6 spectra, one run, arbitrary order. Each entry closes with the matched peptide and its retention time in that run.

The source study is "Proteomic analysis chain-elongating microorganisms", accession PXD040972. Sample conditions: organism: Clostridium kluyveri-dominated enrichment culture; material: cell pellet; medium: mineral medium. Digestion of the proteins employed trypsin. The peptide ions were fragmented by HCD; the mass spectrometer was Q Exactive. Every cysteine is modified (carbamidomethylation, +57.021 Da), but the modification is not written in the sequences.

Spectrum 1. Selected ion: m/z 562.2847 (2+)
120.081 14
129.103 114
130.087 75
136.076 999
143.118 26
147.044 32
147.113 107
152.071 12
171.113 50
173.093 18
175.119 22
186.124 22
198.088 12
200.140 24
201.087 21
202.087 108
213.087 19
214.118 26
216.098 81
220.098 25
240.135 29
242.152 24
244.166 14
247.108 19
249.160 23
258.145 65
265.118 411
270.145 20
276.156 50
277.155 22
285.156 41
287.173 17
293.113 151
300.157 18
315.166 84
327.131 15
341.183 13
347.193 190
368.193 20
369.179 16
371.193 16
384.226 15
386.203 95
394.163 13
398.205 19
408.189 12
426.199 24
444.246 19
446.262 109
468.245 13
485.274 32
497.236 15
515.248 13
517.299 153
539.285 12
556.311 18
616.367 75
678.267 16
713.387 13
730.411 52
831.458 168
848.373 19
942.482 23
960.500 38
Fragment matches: y1 +K = 147.113, y2 +E = 276.156, y3 +A = 347.193, y4 +V = 446.262, y5 +A = 517.299, y6 +V = 616.367, y7 +N = 730.411, y8 +T = 831.458, y9 +E = 960.500, b2 +YE = 293.113, b3 +T = 394.163, y1-H2O = 129.103, y1-NH3 = 130.087, y2-H2O = 258.145, y7-NH3 = 713.387, y9-H2O = 942.482, a2 = 265.118, int. VA-CO = 143.118, int. VA = 171.113, int. AE-CO = 173.093, int. NV-CO = 186.124, int. TN-H2O = 198.088, int. AE = 201.087, int. NV = 214.118, int. TN = 216.098, int. AVA = 242.152, int. NVA = 285.156, int. VAE = 300.157, int. TNV = 315.166, int. AVAE = 371.193, int. NVAV = 384.226, int. TNVA = 386.203, Imm-Y = 136.076
ID: YETNVAVAEK
Estimated confidence: 99%
RT: 25.4 min

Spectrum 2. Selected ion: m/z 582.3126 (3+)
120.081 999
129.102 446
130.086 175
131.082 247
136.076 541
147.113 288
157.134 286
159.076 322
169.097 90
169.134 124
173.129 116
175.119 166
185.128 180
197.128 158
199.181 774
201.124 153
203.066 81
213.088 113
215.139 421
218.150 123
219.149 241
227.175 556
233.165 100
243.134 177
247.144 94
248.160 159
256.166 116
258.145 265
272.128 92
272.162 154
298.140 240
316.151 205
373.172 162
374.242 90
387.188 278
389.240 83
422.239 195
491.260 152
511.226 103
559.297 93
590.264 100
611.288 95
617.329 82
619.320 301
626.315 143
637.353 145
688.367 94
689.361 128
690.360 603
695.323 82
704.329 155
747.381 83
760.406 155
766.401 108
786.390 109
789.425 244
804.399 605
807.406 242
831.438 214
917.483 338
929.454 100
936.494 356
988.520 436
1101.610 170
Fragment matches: y1 +K = 147.113, y4 +GAF = 422.239, y5 +H = 559.297, y7 +TS = 747.381, y8 +G = 804.399, y9 +I = 917.483, y10 +A = 988.520, y11 +I = 1101.610, b2 +TG = 159.076, b3 +V = 258.145, b4 +D = 373.172, y1-H2O = 129.102, y1-NH3 = 130.086, y8-H2O = 786.390, b7-H2O = 626.315, a2 = 131.082, int. AIA = 256.166, int. SLA = 272.162, int. DSL-H2O = 298.140, int. DSL = 316.151, int. DSLA = 387.188, Imm-F = 120.081
ID: TGVDSLAIAIGTSHGAFK
Estimated confidence: 98%
RT: 91.2 min

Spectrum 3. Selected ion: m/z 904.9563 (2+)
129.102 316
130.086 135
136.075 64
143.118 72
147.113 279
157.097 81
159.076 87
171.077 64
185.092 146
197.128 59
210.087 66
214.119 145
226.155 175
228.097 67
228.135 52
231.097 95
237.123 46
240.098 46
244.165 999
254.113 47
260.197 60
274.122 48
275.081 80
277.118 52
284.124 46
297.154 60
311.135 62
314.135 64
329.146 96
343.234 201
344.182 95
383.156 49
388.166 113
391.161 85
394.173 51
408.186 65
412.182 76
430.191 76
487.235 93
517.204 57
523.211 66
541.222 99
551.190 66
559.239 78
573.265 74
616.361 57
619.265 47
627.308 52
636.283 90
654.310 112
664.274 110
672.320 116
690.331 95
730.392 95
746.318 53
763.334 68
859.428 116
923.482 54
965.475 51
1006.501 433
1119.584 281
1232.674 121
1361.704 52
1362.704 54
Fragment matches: y1 +K = 147.113, y2 +P = 244.165, y3 +V = 343.234, y6 +NCI = 730.392, y7 +E = 859.428, y8 +F = 1006.501, y9 +I = 1119.584, y10 +L = 1232.674, y11 +E = 1361.704, b2 +AS = 159.076, b7 = 690.331, y1-H2O = 129.102, y1-NH3 = 130.086, y2-H2O = 226.155, b3-H2O = 228.097, b4-H2O = 329.146, b5-H2O = 430.191, b6-H2O = 559.239, b7-H2O = 672.320, int. VP = 197.128, int. TE = 231.097, int. CI = 274.122, int. NC = 275.081, int. FE = 277.118, int. TEL = 344.182, int. NCI = 388.166, int. FEN = 391.161, int. NCIV = 487.235, int. ENCI = 517.204, int. FENC = 551.190, y11 13C = 1362.704
ID: ASSTTELIFENCIVPK
Estimated confidence: 99%
RT: 99.3 min

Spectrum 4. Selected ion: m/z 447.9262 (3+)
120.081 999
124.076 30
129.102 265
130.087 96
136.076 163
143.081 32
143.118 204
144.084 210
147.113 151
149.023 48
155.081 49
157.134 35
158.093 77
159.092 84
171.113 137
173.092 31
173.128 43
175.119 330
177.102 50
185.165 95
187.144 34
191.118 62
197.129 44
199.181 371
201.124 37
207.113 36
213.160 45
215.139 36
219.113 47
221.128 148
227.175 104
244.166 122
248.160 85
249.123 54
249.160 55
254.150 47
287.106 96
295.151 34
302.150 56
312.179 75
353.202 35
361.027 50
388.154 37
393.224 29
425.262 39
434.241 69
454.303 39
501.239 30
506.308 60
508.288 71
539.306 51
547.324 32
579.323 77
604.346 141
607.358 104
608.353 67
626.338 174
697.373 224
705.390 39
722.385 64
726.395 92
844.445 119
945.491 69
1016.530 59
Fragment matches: y1 +R = 175.119, y2 +H = 312.179, y3 +I = 425.262, y4 +N = 539.306, y5 +S = 626.338, y6 +A = 697.373, y7 +F = 844.445, y8 +T = 945.491, y9 +A = 1016.530, b2 +II = 227.175, y1-NH3 = 158.093, y2-NH3 = 295.151, a2 = 199.181, int. VA-CO = 143.118, int. AT-H2O = 155.081, int. VA = 171.113, int. AT = 173.092, int. IV-CO = 185.165, int. FA-CO = 191.118, int. IV = 213.160, int. FA = 219.113, int. TF-CO = 221.128, int. TF = 249.123, Imm-F = 120.081
ID: IIVATFASNIHR
Estimated confidence: 99%
RT: 63.9 min

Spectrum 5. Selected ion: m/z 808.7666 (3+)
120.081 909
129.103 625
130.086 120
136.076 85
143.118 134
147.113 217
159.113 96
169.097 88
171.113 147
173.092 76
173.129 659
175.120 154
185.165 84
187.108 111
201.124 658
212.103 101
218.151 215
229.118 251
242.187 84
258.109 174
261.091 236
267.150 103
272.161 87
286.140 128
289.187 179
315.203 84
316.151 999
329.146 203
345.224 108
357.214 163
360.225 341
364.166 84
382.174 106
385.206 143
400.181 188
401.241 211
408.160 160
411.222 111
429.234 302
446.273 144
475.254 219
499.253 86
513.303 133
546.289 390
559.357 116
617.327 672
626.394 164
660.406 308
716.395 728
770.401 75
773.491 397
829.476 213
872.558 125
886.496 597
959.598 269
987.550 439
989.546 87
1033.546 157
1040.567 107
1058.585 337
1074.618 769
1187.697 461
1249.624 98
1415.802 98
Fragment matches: y1 +K = 147.113, y2 +A = 218.151, y3 +A = 289.187, y4 +A = 360.225, y5 +D = 475.254, y6 +A = 546.289, y7 +A = 617.327, y8 +V = 716.395, y9 +I = 829.476, y10 +G = 886.496, y11 +T = 987.550, y12 +A = 1058.585, b2 +LK = 242.187, b3 +D = 357.214, b6 +LGV = 626.394, b9 +MEF = 1033.546, y1-H2O = 129.103, y1-NH3 = 130.086, y2-NH3 = 201.124, y3-NH3 = 272.161, y12-H2O = 1040.567, b11-H2O = 1249.624, int. LG-CO = 143.118, int. SV-CO = 159.113, int. SV-H2O = 169.097, int. LG = 171.113, int. AT = 173.092, int. SV = 187.108, int. DL = 229.118, int. AAD = 258.109, int. ME = 261.091, int. DLG = 286.140, int. AADA = 329.146, int. FFS-H2O = 364.166, int. FFS = 382.174, int. DLGV = 385.206, int. MEF = 408.160, Imm-F = 120.081
ID: LKDLGVMEFFSVATGIVAADAAAK
Estimated confidence: 99%
RT: 133.8 min

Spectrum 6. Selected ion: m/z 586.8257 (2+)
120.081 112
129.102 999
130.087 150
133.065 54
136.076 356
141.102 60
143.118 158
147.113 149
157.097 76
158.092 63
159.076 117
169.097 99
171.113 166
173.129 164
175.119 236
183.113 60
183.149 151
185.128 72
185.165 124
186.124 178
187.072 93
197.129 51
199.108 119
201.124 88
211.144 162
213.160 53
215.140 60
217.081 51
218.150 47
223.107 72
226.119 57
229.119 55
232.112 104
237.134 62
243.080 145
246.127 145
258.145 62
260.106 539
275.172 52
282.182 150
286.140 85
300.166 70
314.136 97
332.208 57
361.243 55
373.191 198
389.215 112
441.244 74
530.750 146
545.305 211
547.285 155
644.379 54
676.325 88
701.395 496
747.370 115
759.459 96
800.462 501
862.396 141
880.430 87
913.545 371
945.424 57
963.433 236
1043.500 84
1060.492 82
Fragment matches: y1 +R = 175.119, y5 = 545.305, y6 +V = 644.379, y7 +G = 701.395, y8 +V = 800.462, y9 +I = 913.545, b2 +VC = 260.106, b3 +I = 373.191, y1-NH3 = 158.092, y4-NH3 = 441.244, a2 = 232.112
ID: VCIVGVSPSVR
Estimated confidence: 99%
RT: 53.0 min